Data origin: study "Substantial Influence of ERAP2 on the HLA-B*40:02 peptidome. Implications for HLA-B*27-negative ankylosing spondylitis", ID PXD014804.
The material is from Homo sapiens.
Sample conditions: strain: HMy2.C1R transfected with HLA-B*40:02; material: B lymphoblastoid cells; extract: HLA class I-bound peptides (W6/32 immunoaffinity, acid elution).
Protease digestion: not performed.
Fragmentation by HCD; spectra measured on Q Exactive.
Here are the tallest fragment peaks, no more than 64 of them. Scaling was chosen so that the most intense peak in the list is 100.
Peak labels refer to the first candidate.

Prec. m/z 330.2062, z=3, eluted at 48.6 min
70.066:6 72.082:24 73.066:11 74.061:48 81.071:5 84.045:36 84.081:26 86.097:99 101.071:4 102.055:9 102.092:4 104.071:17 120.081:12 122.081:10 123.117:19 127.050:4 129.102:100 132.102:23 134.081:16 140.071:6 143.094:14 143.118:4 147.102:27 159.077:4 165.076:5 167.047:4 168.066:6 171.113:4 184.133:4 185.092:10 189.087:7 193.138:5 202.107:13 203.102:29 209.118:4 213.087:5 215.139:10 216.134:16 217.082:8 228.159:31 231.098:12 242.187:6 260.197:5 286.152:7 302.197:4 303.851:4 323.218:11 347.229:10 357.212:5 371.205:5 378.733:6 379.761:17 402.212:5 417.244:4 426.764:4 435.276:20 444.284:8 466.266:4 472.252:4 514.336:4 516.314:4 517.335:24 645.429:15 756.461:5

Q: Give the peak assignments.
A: 132.102 = y1, 260.197 = y2, 347.229 = y3, 517.335 = y5, 645.429 = y6, 323.218 = y6^2+, 379.761 = y7^2+, 444.284 = y8^2+, 231.098 = b2, 242.187 = y2-H2O, 435.276 = y8-H2O^2+, 213.087 = b2-H2O, 74.061 = a1, 203.102 = a2, 84.045 = immonium E-H2O, 84.081 = immonium K-NH3, 86.097 = immonium L/I, 102.055 = immonium E

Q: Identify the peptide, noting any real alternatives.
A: TELKGLSKI
Match confidence: near certain